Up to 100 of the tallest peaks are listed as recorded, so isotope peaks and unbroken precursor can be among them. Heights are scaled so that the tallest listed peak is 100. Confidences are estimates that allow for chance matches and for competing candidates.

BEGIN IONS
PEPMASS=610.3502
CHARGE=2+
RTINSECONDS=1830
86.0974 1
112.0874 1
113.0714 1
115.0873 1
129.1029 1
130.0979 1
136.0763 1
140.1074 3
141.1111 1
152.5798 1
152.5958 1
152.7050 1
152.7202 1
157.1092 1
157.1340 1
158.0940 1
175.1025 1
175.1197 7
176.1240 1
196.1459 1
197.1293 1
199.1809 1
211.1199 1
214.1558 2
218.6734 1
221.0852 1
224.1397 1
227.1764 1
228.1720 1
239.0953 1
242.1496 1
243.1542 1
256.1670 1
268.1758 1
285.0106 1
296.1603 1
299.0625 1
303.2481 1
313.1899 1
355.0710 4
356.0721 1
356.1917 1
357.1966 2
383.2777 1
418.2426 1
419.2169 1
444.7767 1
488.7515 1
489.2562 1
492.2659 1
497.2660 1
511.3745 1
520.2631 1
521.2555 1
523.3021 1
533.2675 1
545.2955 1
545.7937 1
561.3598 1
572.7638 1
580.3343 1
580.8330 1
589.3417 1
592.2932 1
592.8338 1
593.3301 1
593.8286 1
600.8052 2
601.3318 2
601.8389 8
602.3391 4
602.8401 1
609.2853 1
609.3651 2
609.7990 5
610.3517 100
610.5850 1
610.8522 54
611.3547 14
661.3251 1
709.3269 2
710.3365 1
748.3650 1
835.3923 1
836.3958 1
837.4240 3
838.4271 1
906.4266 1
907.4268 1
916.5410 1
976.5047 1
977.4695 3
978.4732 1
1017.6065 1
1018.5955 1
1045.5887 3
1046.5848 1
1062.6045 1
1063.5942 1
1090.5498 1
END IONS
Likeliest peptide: LLRKGNYAER [firm]
Formula: C53H90N18O15
Cleavages seen: 5 of 9
Observed mass: 1218.686 Da
Order taken from the database: G5-A8
Matched peaks: 610.3517 -> prec^2, 610.8522 -> prec^2 13C, 611.3547 -> prec^2 13C2, 601.8389 -> prec-17^2, 175.1197 -> y1, 602.3391 -> prec-17^2 13C, 1045.5887 -> b9, 837.4240 -> y7, 709.3269 -> y6, 199.1809 -> a2, 602.8401 -> prec-17^2 13C2, 1046.5848 -> b9 13C, 488.7515 -> y8-17^2, 545.2955 -> y9-17^2, 86.0974 -> immonium L/I, 383.2777 -> b3, 112.0874 -> immonium R-17, 976.5047 -> y8-17, 838.4271 -> y7 13C, 710.3365 -> y6 13C, 511.3745 -> b4, 136.0763 -> immonium Y, 497.2660 -> y8^2, 916.5410 -> b8, 489.2562 -> y8-17^2 13C, 157.1092 -> y1-18, 227.1764 -> b2, 176.1240 -> y1 13C, 158.0940 -> y1-17, 545.7937 -> y9-17^2 13C, 419.2169 -> y7^2

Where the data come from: Sample organism: Homo sapiens. Total extracts run on SDS-PAGE; histone and SNAP-H3.3 bands excised, propionylated, trypsin digested, C8 StageTip cleaned; C18 nanoLC 50-min gradient, Q Exactive HF DDA top10. Conditions of this sample: strain: U2OS; material: cells (histone gel bands from total extract). Protease for the digest: trypsin. For these measurements the instrument was Q Exactive HF and fragmentation was done by HCD.